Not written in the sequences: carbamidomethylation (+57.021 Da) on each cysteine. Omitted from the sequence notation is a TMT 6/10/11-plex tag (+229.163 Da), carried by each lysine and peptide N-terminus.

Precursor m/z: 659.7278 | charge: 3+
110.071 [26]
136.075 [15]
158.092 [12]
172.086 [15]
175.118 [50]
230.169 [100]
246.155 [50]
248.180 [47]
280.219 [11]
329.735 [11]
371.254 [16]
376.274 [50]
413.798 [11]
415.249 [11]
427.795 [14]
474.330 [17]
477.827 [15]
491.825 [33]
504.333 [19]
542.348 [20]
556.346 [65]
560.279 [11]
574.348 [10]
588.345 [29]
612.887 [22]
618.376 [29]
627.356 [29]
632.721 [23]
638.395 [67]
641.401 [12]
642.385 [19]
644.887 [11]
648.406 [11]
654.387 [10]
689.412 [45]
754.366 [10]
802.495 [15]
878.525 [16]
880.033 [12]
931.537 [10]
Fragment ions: 376.274 -> y1; 504.333 -> y2; 618.376 -> y3; 689.412 -> y4; 802.495 -> y5; 931.537 -> y6; 329.735 -> b2²⁺; 588.345 -> b6²⁺; 644.887 -> b7²⁺; 638.395 -> parent-CH4SO³⁺; 230.169 -> cleaved tag
Best hit: KAM[Oxidation]LQEIANQK [99%]
Elemental formula: C78[13C]12H156N19[15N]3O24S
Calculated monoisotopic mass: 1976.1697 Da
Error: -4.1 ppm
Matched intensity: 39%
Backbone bonds with an ion: 7 of 10
Protein's organism: Mus musculus
Measured neutral mass: 1976.162 Da
Residues the ladder does not order: K1-A2, M3-Q5

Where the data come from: Origin (species): Mus musculus. The sample: material: CD4+ T cell blasts; extract: streptavidin affinity purification; mixed: p110δ-AviTag vs control pull-down, unstimulated vs TCR-stimulated. Digestion protease: trypsin. The instrument was Q Exactive Plus, and the fragmentation method was HCD.